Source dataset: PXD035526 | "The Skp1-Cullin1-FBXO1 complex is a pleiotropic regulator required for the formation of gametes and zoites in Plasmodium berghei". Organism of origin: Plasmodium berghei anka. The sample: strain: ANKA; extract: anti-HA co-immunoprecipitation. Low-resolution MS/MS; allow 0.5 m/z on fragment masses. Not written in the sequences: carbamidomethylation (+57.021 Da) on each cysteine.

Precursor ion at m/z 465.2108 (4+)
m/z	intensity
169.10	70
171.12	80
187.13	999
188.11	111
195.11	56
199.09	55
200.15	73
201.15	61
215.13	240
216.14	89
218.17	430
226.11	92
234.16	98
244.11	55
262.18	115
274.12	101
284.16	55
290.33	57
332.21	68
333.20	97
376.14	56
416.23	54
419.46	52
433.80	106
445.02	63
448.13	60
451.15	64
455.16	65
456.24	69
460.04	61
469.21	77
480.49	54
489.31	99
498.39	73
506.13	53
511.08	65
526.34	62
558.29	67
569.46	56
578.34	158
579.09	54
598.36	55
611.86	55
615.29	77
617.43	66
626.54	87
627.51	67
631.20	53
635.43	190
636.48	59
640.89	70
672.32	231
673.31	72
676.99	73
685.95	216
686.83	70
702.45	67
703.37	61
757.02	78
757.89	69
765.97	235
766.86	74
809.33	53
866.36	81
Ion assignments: 187.13 = a_2; 200.15 = y_2-H2O; 215.13 = b_2; 218.17 = y_2; 333.20 = y_3; 433.80 = y_9^2; 489.31 = y_10-H2O^2; 498.39 = y_10^2; 558.29 = y_5; 578.34 = y_11^2; 615.29 = y_6; 635.43 = y_12^2; 672.32 = y_7; 673.31 = y_7 13C; 685.95 = y_13^2; 765.97 = y_14^2; 809.33 = y_8; 866.36 = y_9
Rank 1: DVICTNCEGHGGPKDAK, very high, 99%
Modifications: only the fixed ones
Backbone bonds with an ion: 13 of 16
Order not fixed by the main ion series: D1-V2, P13-K14, A16-K17